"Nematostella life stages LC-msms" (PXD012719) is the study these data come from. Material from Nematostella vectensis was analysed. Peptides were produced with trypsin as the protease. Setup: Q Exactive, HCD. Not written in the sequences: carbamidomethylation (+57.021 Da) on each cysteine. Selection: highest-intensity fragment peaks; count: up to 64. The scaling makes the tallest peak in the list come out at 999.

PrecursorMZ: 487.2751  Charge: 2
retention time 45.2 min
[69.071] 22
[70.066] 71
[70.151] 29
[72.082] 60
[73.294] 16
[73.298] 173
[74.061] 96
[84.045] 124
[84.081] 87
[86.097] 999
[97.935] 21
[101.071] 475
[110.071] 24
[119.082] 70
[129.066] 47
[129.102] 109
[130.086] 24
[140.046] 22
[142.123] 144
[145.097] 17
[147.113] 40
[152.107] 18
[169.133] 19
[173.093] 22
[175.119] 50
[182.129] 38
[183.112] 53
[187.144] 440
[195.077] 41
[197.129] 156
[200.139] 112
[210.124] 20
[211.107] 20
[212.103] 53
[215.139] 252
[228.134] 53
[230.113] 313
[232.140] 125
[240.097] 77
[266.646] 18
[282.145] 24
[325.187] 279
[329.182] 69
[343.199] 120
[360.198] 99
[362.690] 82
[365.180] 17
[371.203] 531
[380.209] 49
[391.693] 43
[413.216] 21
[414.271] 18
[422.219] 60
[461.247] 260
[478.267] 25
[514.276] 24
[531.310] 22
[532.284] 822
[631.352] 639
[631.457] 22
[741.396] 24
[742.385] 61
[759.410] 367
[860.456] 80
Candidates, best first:
- ITQVATQGR [99%]
PTMs: none
Error: +0.4 ppm
Cleavages seen: 8 of 8
From protein: Uncharacterized protein (NEMVEDRAFT_v1g247592, A7SV43)
Position in protein: 89-97
Protein's organism: Nematostella vectensis
Marked peaks: {"Imm-V": 72.082, "Imm-T": 74.061, "Imm-Q-NH3": 84.045, "Imm-L/I": 86.097, "Imm-Q": 101.071, "int. AT-CO": 145.097, "int. AT": 173.093, "y1": 175.119, "a2": 187.144, "b2-H2O": 197.129, "int. QV-CO": 200.139, "int. TQ-H2O": 212.103, "b2": 215.139, "int. QV": 228.134, "int. TQ": 230.113, "y2": 232.140, "y5^2": 266.646, "b3-H2O": 325.187, "int. TQV": 329.182, "b3": 343.199, "y3": 360.198, "y7-H2O^2": 371.203, "y7^2": 380.209, "y8-NH3^2": 422.219, "y4": 461.247, "parent-H2O^2": 478.267, "y5-H2O": 514.276, "y5": 532.284, "y6": 631.352, "y7-H2O": 741.396, "y7-NH3": 742.385, "y7": 759.410, "y8": 860.456}